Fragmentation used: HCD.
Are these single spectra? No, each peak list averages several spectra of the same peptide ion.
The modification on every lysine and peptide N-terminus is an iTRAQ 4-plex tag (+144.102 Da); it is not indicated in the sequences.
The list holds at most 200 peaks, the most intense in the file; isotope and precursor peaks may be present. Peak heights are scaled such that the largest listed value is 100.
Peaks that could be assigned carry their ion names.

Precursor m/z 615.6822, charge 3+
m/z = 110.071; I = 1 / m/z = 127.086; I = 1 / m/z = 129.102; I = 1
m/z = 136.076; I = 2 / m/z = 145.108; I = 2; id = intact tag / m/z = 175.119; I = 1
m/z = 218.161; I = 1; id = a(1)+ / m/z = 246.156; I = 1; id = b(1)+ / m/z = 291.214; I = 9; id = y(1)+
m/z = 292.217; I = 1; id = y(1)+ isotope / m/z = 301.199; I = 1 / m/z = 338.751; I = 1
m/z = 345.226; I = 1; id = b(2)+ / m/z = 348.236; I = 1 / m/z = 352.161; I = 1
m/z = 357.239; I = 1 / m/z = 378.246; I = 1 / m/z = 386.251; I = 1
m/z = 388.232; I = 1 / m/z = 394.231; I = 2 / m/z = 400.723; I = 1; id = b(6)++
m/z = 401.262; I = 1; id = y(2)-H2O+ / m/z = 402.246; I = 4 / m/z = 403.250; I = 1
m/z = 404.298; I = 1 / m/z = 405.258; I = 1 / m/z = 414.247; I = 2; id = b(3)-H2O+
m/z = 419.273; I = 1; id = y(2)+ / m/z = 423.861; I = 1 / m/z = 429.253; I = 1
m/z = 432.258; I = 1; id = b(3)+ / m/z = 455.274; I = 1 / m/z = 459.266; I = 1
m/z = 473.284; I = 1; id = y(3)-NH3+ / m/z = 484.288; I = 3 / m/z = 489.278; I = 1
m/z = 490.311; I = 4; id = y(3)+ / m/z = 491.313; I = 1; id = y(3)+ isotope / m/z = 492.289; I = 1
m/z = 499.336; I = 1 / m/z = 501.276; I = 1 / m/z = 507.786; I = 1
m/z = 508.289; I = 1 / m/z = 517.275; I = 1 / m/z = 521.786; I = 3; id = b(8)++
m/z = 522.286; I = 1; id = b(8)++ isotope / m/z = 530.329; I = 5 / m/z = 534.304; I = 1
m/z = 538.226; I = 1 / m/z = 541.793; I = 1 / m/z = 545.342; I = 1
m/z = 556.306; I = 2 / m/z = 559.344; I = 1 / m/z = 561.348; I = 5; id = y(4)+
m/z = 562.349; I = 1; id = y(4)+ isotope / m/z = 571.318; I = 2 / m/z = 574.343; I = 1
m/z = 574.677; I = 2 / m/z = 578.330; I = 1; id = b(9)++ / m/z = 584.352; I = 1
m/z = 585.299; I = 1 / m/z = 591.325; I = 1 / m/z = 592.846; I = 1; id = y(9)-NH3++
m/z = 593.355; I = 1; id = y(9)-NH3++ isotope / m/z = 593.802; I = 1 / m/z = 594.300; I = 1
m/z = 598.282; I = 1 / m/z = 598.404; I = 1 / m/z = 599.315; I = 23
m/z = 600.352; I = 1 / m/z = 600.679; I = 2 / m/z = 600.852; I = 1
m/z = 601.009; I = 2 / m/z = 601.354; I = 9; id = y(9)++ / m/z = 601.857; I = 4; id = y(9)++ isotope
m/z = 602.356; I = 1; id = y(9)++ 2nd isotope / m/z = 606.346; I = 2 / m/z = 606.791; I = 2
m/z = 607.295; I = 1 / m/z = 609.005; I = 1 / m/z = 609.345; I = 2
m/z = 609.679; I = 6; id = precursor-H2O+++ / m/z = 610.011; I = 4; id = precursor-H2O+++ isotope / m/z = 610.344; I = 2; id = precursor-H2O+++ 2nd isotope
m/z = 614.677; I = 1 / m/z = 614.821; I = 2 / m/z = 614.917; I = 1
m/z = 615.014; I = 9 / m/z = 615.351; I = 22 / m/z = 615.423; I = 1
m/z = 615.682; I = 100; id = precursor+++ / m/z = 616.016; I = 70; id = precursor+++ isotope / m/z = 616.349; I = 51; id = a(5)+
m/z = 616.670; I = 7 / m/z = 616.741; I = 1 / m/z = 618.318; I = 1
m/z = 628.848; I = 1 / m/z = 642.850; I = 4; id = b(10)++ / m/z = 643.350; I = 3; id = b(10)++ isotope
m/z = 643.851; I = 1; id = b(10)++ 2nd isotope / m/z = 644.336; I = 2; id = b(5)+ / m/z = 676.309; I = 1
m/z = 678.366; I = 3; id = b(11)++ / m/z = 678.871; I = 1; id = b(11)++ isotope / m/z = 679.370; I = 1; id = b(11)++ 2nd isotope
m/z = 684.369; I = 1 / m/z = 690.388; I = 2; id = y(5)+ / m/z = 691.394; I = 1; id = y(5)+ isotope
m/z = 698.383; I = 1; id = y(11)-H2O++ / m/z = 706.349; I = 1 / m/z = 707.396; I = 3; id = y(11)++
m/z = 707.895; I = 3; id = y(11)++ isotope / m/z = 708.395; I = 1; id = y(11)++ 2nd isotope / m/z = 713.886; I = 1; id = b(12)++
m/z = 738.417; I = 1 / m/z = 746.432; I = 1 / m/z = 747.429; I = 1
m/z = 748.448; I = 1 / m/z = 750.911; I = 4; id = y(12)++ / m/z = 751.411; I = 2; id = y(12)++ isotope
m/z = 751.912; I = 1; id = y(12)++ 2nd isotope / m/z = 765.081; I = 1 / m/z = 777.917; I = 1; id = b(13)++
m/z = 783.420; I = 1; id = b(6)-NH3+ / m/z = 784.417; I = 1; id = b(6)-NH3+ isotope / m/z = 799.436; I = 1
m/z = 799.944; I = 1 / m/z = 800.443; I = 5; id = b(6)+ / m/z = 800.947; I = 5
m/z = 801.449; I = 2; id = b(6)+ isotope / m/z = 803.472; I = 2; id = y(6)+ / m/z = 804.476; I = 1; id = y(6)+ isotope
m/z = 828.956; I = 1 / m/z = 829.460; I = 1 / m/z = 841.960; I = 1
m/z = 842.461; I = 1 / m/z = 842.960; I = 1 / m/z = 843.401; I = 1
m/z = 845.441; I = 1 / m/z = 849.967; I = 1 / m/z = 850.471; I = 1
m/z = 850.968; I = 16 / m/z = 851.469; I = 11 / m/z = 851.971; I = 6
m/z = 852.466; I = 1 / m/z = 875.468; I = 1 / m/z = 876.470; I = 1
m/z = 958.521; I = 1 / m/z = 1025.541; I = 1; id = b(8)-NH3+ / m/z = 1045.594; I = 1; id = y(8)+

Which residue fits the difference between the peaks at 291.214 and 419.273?
The separation is 128.059, consistent with glutamine (Q) at residue mass 128.059.

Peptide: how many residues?
A total of 14 residues.

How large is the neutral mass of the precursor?
It is 1844.025 Da, since (m/z − 1.00728) × 3 gives that value.

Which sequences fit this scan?
TVSPDRLELEAAQK (prob. 99%)